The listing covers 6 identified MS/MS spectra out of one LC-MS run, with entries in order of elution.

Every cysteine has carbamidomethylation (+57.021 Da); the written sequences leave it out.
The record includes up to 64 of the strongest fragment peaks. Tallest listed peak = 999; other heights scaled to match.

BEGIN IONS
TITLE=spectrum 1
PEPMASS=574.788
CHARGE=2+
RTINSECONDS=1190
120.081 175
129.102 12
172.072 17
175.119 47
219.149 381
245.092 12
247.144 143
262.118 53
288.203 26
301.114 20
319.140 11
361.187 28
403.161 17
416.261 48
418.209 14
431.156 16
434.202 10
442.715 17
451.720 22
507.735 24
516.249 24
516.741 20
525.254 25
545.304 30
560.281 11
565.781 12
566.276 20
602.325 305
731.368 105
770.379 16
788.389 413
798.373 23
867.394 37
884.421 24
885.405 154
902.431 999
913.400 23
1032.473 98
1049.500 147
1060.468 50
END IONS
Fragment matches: y1 (175.12), y2 (288.20), y3 (416.26), y4 (545.30), y5 (602.33), y6 (731.37), y7 (788.39), y8 (902.43), y8^2 (451.72), y9 (1049.50), y9^2 (525.25), b2 (247.14), b3 (361.19), b4 (418.21), y7-H2O (770.38), y8-H2O (884.42), y8-NH3 (885.41), y8-H2O^2 (442.72), y9-NH3 (1032.47), y9-H2O^2 (516.25), y9-NH3^2 (516.74), a2 (219.15), p-H2O^2 (565.78), p-NH3^2 (566.28), NG internal (172.07), FN internal (262.12), NGE internal (301.11), FNG internal (319.14), imm. F (120.08)
What it could be:
1. VFNGEGEQIR (0.99)
PTMs: none
Protein's organism: Homo sapiens
Residues the ladder does not order: none

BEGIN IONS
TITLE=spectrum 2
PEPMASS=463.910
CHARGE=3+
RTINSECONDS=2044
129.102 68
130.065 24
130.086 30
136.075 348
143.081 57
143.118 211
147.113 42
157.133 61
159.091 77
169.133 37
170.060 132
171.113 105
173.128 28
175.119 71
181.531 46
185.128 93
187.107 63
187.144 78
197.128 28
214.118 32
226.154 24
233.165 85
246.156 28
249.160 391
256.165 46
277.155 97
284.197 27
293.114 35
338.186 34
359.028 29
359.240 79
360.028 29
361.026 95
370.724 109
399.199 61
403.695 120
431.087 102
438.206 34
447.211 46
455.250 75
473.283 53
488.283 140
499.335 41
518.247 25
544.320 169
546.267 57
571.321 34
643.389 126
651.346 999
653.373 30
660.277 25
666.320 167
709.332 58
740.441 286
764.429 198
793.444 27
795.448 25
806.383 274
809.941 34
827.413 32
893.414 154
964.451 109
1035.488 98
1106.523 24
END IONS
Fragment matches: y1 (147.11), y3 (399.20), y4 (546.27), y5 (709.33), y6 (806.38), y6^2 (403.70), y7 (893.41), y7^2 (447.21), y8 (964.45), y9 (1035.49), y9^2 (518.25), y10 (1106.52), b2 (171.11), b3 (284.20), y1-H2O (129.10), y1-NH3 (130.09), y7-H2O^2 (438.21), a2 (143.12), AAA internal (214.12), LAA internal (256.17), PYFHD internal (660.28), imm. Y (136.08)
What it could be:
1. AVLAAASPYFHDK (0.99)
PTMs: none
Protein's organism: Homo sapiens
Residues the ladder does not order: A1-V2, H11-D12
Apparently also in the isolation window: YLYEIAR, 2+, precursor 464.25. Ions: y1 (175.12), y2 (246.16), b2 (277.16), y3 (359.24), y4 (488.28), y5 (651.35), y6 (764.43)

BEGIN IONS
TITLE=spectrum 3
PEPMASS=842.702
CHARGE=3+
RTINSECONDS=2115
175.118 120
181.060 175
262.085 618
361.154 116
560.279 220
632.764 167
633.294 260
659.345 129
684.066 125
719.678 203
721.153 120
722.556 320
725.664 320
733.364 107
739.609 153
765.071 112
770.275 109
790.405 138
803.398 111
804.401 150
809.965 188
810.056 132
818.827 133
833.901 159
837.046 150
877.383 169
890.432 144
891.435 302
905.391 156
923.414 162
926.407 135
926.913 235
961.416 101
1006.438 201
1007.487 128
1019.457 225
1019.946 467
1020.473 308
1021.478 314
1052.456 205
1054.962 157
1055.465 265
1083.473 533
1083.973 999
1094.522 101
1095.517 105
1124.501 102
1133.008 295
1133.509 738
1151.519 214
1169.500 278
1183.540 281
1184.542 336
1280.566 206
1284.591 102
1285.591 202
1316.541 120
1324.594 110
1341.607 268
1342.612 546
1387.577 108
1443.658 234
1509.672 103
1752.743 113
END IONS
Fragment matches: y7 (923.41), y8 (1052.46), y9 (1151.52), y10 (1280.57), y14 (1752.74), y15^2 (926.41), y18^2 (1054.96), y19^2 (1083.47), y20^2 (1133.01), b2 (262.09), b3 (361.15), y9-H2O (1133.51), y20-NH3^2 (1124.50), y15^2 M+1 (926.91), y18^2 M+1 (1055.47), y19^2 M+1 (1083.97)
What it could be:
1. NM(ox)VGAGEVDEDLEVETKEECEK (0.90)
PTMs: oxidation on M2
Protein's organism: Homo sapiens
Residues the ladder does not order: N1-M2, A5-E7, D9-L12, T16-K22

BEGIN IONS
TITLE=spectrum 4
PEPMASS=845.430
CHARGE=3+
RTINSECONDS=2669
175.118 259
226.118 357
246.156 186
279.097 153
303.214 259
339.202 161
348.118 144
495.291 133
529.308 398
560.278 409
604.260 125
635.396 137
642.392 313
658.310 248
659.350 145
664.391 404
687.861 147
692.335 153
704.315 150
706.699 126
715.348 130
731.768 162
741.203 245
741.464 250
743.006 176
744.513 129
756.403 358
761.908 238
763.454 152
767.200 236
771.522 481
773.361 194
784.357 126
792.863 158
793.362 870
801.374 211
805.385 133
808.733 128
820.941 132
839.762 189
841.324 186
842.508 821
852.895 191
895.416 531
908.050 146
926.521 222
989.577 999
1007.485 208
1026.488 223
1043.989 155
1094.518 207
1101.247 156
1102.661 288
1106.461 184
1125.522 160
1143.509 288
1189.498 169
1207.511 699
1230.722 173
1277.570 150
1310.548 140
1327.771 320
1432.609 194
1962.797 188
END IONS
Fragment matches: y1 (175.12), y2 (303.21), y4 (529.31), y5 (642.39), y6 (741.46), y7 (842.51), y8 (989.58), y8^2 (495.29), y9 (1102.66), y10 (1230.72), y11 (1327.77), y11^2 (664.39), b10 (1106.46), b11 (1207.51), b11^2 (604.26), b14^2 (773.36), b11-CH4SO (1143.51), b11-H2O (1189.50), p-NH3^3 (839.76), PQL internal (339.20)
What it could be:
1. KIEEAM(ox)DGSETPQLFTVLPEKR (0.99)
PTMs: oxidation on M6
Protein's organism: Homo sapiens
Residues the ladder does not order: K1-E10, P19-E20

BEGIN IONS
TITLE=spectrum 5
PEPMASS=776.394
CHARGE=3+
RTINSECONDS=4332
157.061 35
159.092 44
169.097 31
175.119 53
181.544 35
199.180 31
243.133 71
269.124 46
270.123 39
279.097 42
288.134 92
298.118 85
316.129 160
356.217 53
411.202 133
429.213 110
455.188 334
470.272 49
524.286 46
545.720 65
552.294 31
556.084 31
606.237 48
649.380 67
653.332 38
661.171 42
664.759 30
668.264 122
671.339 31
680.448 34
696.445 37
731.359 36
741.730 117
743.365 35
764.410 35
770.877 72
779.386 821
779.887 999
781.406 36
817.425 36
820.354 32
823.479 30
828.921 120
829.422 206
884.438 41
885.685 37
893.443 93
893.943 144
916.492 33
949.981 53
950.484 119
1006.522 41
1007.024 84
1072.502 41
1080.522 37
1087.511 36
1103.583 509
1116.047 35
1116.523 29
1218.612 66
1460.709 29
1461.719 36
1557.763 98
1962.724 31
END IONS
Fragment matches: y1 (175.12), y5 (649.38), y6 (764.41), y7 (893.44), y8 (1006.52), y9 (1103.58), y9^2 (552.29), y10 (1218.61), y13 (1460.71), y14 (1557.76), y14^2 (779.39), y15^2 (828.92), y17^2 (949.98), b2 (316.13), b3 (429.21), b5 (671.34), y14-NH3^2 (770.88), y16-H2O^2 (884.44), b2-H2O (298.12), b3-H2O (411.20), b4-H2O (524.29), b5-H2O (653.33), a2 (288.13), IE internal (243.13), PGN internal (269.12), LIE internal (356.22), PGNAD internal (455.19), imm. W (159.09), y14^2 M+1 (779.89), y15^2 M+1 (829.42), y17^2 M+1 (950.48), y13 M+1 (1461.72)
What it could be:
1. EWLIEVPGNADPLEDQFAKR (0.99)
PTMs: none
Protein's organism: Homo sapiens
Residues the ladder does not order: E1-W2, I4-E5, G8-A10, Q16-K19

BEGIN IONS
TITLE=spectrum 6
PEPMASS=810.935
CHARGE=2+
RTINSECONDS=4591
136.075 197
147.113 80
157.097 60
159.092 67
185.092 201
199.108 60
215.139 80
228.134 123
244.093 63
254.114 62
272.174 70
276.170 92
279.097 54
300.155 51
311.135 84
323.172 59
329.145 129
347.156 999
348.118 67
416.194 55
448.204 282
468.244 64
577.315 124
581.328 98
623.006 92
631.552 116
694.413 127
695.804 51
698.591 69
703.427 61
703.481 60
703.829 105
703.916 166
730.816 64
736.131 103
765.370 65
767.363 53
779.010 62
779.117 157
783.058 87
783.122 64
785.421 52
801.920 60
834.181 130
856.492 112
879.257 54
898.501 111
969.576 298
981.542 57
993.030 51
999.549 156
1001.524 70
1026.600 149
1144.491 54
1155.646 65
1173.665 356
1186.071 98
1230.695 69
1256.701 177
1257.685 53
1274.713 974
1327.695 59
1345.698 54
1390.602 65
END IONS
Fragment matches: y4 (347.16), y5 (448.20), y8 (765.37), y13 (1345.70), b2 (276.17), b7 (856.49), b8 (969.58), b9 (1026.60), b10 (1173.67), b11 (1274.71), y4-H2O (329.15), y13-H2O (1327.70), b10-H2O (1155.65), b11-H2O (1256.70), b11-NH3 (1257.69), PS-CO internal (157.10), PS internal (185.09), TP internal (199.11), PIEQ internal (468.24), PIEQL internal (581.33), PIEQLL internal (694.41)
What it could be:
1. FKPIEQLLGFTPSSG (0.90)
PTMs: none
Protein's organism: Homo sapiens
Residues the ladder does not order: F1-K2, P3-L7, P12-G15

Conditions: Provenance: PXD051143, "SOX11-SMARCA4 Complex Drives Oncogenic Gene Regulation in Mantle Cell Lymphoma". Sample: Homo sapiens. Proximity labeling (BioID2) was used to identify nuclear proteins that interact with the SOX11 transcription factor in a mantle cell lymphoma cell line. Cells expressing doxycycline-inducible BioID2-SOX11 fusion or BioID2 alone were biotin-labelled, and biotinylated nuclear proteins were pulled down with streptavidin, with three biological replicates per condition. Sample conditions: strain: JVM2; material: nuclear protein extract; genotype: BioID2-SOX11 fusion; treatment: doxycycline 0.1 ug/mL and biotin 50 uM; time: 24 h; extract: streptavidin pull-down of biotinylated proteins. Cleavage enzyme: trypsin. Measured on Orbitrap Fusion Lumos (HCD).